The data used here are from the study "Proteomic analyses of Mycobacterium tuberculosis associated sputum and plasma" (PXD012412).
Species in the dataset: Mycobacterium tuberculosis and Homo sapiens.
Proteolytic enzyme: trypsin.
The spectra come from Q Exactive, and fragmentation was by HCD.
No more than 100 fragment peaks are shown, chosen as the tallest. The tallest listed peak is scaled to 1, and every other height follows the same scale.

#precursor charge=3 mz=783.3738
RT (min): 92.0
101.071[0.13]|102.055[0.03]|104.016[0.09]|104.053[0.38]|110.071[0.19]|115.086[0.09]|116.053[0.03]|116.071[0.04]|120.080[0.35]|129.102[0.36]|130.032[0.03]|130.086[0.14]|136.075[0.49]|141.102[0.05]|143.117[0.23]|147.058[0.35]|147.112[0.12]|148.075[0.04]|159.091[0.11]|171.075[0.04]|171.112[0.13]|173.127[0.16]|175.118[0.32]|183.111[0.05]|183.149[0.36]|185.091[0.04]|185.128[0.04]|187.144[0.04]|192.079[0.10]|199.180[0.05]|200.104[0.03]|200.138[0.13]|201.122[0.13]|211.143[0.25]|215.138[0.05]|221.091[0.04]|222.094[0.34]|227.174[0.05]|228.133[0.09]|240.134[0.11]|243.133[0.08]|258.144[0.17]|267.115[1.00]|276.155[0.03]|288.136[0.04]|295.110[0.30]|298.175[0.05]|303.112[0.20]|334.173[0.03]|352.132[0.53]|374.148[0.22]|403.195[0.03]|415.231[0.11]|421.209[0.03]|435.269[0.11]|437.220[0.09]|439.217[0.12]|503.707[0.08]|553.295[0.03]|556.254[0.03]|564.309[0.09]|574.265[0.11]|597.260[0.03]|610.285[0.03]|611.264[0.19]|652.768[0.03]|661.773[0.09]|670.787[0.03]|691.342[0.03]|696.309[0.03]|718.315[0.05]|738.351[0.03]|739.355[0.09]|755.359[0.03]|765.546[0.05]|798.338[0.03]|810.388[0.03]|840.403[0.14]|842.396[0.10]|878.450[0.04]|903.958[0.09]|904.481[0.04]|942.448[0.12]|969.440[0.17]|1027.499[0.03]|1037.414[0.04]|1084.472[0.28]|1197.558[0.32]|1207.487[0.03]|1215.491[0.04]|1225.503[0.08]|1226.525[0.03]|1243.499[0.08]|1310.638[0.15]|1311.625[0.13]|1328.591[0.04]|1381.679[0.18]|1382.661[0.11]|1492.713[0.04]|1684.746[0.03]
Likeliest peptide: MYGISLC[+71.0371]QAILDETKGDYEK
Match confidence: favoured, 75%
Measured neutral mass: 2347.100 Da
Assignments: [(101.071, "immonium Q"), (102.055, "immonium E"), (104.053, "immonium M"), (129.102, "y(1)-H2O"), (130.086, "y(1)-NH3"), (136.075, "immonium Y"), (143.117, "int. GI-CO"), (147.112, "y(1)"), (171.112, "int. GI"), (173.127, "int. IS-CO"), (183.111, "int. IS-H2O"), (185.128, "int. AI"), (199.180, "int. IL-CO"), (200.104, "int. QA"), (201.122, "int. IS"), (221.091, "int. YG"), (227.174, "int. IL"), (258.144, "y(2)-H2O"), (267.115, "a(2)"), (276.155, "y(2)"), (288.136, "int. LC[+71.0371]"), (295.110, "b(2)"), (303.112, "int. C[+71.0371]Q"), (334.173, "int. YGI"), (352.132, "b(3)"), (374.148, "int. C[+71.0371]QA"), (421.209, "y(3)-H2O"), (439.217, "y(3)"), (611.264, "y(5)"), (691.342, "y(12) 2+"), (739.355, "y(6)"), (755.359, "y(13) 2+"), (840.403, "y(7)"), (842.396, "y(14) 2+"), (942.448, "y(16) 2+"), (969.440, "y(8)"), (1027.499, "y(18) 2+"), (1084.472, "y(9)"), (1197.558, "y(10)"), (1310.638, "y(11)"), (1381.679, "y(12)"), (1492.713, "y(13)-NH3")]